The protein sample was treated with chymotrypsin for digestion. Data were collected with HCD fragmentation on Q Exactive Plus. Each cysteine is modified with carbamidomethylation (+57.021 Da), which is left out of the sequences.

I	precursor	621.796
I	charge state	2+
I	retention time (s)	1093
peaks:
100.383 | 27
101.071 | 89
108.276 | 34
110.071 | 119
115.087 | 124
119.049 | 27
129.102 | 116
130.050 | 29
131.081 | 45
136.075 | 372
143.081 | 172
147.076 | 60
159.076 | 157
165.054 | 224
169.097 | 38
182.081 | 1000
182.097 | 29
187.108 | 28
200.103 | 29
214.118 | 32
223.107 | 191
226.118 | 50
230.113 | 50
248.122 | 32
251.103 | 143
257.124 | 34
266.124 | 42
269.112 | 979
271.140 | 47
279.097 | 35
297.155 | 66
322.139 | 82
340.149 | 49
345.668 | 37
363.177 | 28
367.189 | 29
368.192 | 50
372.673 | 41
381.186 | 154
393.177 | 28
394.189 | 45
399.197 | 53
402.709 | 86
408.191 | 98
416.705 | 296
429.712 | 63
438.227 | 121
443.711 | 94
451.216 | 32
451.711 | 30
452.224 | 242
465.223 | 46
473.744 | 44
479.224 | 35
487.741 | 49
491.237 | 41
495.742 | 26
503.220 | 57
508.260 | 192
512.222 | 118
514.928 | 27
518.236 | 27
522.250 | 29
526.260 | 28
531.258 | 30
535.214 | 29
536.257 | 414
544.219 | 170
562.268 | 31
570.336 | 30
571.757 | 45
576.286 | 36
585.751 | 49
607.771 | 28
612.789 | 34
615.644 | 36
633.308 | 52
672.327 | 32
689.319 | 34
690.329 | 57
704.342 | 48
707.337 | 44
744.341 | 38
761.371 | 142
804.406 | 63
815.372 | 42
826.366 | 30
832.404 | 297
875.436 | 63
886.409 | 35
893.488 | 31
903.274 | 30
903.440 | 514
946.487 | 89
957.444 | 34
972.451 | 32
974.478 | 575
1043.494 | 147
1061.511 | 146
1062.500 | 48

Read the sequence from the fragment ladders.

For the precursor at m/z 621.796 in charge state 2+, the neutral mass is 1241.577 Da.

y series | from C-terminus | start H2O + H+ (19.018):
y1 182.081: +163.063 = Y
y2 269.112: +87.031 = S
y3 340.149: +71.037 = A
y? 707.337: +367.188 = a gap (residues unknown)
y? 972.451: +265.114 = a gap that may be H + Q (this step gives no order)
What remains between the final y ion and the whole peptide (MH+)? 270.13 = a gap that may be N + R (this step gives no order)

Stepping through the b ions from the N-terminus, beginning from a proton (1.007):
b2 143.081: +142.074 = possibly A + A
b3 271.140: +128.059 = Q
b4 399.197: +128.057 = Q
b5 536.257: +137.060 = H
b6 633.308: +97.051 = P
b7 761.371: +128.063 = Q
b8 832.404: +71.033 = A
b9 903.440: +71.036 = A
b10 974.478: +71.038 = A
b11 1061.511: +87.033 = S
The whole peptide (MH+ - H2O) lies 163.06 above the last b ion, matching Y

Putting the steps together: {142.074}QQHPQAAASY. This is not a full sequence.

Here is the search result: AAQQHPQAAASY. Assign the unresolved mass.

142.074 = AA (calculated 142.074)
Total: 1241.579 Da calculated, 1241.577 Da from the precursor.

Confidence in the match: 99%
Matched peaks: {"101.071": "Imm-Q", "110.071": "Imm-H", "115.087": "a(2)", "131.081": "AS-CO internal", "136.075": "Imm-Y", "143.081": "b(2)", "159.076": "AS internal", "182.081": "y(1)", "200.103": "AQ internal", "214.118": "AAA internal", "226.118": "PQ internal", "230.113": "AAS internal", "251.103": "y(2)-H2O", "257.124": "QQ internal", "266.124": "QH internal", "269.112": "y(2)", "271.140": "b(3)", "297.155": "PQA internal", "322.139": "y(3)-H2O", "340.149": "y(3)", "363.177": "QHP internal", "368.192": "PQAA internal", "372.673": "b(7)-NH3^2+", "381.186": "b(7)^2+", "393.177": "y(4)-H2O", "399.197": "b(4)", "408.191": "b(8)-NH3^2+", "416.705": "b(8)^2+", "443.711": "b(9)-NH3^2+", "452.224": "b(9)^2+", "465.223": "AQQH internal", "479.224": "b(10)-NH3^2+", "487.741": "b(10)^2+", "491.237": "QQHP internal", "508.260": "a(5)", "522.250": "b(11)-H2O^2+", "526.260": "PQAAAS internal", "531.258": "b(11)^2+", "536.257": "b(5)", "612.789": "precursor-H2O^2+", "633.308": "b(6)", "689.319": "y(7)-H2O", "707.337": "y(7)", "744.341": "b(7)-NH3", "761.371": "b(7)", "804.406": "a(8)", "815.372": "b(8)-NH3", "832.404": "b(8)", "886.409": "b(9)-NH3", "903.440": "b(9)", "946.487": "a(10)", "957.444": "b(10)-NH3", "972.451": "y(9)", "974.478": "b(10)", "1043.494": "b(11)-H2O", "1061.511": "b(11)"}